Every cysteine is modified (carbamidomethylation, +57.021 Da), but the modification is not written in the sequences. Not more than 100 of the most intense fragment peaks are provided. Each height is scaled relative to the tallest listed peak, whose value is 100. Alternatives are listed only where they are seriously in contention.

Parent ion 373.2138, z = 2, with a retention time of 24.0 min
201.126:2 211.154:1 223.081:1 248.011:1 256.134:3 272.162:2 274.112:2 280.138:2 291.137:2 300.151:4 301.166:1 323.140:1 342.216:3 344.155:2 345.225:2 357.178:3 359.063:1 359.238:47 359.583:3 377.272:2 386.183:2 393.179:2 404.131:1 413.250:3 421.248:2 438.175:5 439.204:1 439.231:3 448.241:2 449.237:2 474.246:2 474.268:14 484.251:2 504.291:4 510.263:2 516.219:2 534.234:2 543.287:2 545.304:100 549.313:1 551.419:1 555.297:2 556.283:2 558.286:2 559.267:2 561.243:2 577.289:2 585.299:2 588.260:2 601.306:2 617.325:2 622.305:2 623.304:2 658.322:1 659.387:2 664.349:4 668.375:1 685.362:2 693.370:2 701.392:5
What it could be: {"SIADIAR": "weak, 40%"}
Matched peaks: b2 = 201.126 | b3 = 272.162 | y3-NH3 = 342.216 | y3 = 359.238 | y4 = 474.268 | y5 = 545.304

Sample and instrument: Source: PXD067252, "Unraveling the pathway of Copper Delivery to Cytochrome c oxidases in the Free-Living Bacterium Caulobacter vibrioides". Sample from Caulobacter vibrioides NA1000. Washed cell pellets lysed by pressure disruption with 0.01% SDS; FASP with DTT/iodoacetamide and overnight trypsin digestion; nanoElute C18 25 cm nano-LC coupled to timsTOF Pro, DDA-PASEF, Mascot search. Proteolytic enzyme: trypsin. Instrument: timsTOF Pro.